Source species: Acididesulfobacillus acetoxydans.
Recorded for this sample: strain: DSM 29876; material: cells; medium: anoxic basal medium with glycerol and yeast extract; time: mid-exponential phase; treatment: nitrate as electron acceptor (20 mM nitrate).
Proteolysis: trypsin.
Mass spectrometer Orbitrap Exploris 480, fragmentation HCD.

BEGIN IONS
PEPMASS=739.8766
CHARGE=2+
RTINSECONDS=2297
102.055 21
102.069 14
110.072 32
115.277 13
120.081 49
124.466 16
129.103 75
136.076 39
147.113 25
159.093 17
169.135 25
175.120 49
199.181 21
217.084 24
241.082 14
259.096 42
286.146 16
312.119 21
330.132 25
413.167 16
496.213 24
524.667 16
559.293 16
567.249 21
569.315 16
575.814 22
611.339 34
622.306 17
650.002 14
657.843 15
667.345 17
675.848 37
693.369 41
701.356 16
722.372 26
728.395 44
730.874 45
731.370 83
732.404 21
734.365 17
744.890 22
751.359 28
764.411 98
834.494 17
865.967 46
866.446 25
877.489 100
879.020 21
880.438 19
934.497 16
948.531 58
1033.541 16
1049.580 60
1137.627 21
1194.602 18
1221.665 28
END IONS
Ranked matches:
- ERTLLDEWFGGR 90%
Mods: none; Chemical formula: C66H99N19O20; Monoisotopic mass: 1477.7314 Da; Cleavages seen: 4 of 11; Protein match: Alpha,alpha-trehalose-phosphate synthase [UDP-forming] A (DEACI_1038, A0A8S0Y270); Neutral mass: 1477.739 Da; Order not shown by the fragments: E1-R2, T3-D6, W8-G11
What each peak is:
102.055	a1+
120.081	Imm-F
159.093	Imm-W
175.120	y1+
286.146	b2+
622.306	y5+
728.395	b6+
730.874	parent-H2O++
731.370	parent-NH3++
751.359	y6+